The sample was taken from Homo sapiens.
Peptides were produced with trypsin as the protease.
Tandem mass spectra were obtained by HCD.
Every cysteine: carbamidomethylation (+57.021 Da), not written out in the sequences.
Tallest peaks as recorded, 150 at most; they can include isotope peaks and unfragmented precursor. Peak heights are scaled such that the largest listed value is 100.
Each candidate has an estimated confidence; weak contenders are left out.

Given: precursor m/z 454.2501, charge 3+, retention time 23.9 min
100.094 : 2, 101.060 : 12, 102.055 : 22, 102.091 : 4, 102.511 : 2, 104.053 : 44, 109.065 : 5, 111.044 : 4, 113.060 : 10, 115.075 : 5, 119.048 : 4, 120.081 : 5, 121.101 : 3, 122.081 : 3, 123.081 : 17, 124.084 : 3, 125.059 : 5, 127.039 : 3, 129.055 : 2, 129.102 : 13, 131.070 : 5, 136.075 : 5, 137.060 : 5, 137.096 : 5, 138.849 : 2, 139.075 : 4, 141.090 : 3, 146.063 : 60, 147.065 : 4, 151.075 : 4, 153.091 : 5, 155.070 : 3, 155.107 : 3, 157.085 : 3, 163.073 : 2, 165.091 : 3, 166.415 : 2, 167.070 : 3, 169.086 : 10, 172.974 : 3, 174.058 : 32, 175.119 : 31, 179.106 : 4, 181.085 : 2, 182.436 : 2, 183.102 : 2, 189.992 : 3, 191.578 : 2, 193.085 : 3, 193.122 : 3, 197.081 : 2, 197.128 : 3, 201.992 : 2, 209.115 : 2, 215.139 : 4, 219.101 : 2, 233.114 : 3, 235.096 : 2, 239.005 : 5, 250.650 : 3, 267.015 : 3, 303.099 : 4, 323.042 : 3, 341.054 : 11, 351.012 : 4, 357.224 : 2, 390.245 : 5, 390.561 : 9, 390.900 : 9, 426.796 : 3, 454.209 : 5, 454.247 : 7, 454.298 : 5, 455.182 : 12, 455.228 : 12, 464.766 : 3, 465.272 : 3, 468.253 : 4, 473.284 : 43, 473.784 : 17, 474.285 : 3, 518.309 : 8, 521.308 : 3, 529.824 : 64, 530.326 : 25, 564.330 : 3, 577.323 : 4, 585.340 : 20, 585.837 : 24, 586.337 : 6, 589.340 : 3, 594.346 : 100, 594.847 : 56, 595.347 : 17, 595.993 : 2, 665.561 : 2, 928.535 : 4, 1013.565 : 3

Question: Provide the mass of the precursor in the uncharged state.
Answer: 1359.728 Da, the result of (m/z minus 1.00728) times 3.

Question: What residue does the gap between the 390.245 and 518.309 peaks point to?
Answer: With a residue mass of 128.059, glutamine (Q) matches the gap of 128.064.

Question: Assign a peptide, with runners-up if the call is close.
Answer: (ac)-MEISRLAQSKR - near certain, 99%

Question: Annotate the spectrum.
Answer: 594.346 is y10 2+, 529.824 is y9 2+, 146.063 is a1, 594.847 is y10 2+ 13C, 104.053 is Imm-M, 473.284 is y8 2+, 174.058 is b1, 175.119 is y1, 530.326 is y9 2+ 13C, 585.837 is y10-NH3 2+, 102.055 is Imm-E, 585.340 is y10-H2O 2+, 473.784 is y8 2+ 13C, 595.347 is y10 2+ 13C2, 518.309 is y4, 454.247 is parent 3+, 586.337 is y10-NH3 2+ 13C, 390.245 is y3, 928.535 is y8-NH3, 147.065 is a1 13C, 303.099 is b2, 250.650 is y4-H2O 2+, 521.308 is y9-NH3 2+, 465.272 is y8-NH3 2+ 13C, 589.340 is y5, 464.766 is y8-NH3 2+, 474.285 is y8 2+ 13C2, 357.224 is int(ISR)

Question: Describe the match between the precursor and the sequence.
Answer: Calculation gives m/z 454.2504, hence an error of -0.6 ppm.

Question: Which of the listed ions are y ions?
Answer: y1, y3, y4, y5, y8, y9 and y10.

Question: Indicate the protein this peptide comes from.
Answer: Transmembrane and coiled-coil domain-containing protein 5A (TMCO5A, Q8N6Q1), residues 1 to 11.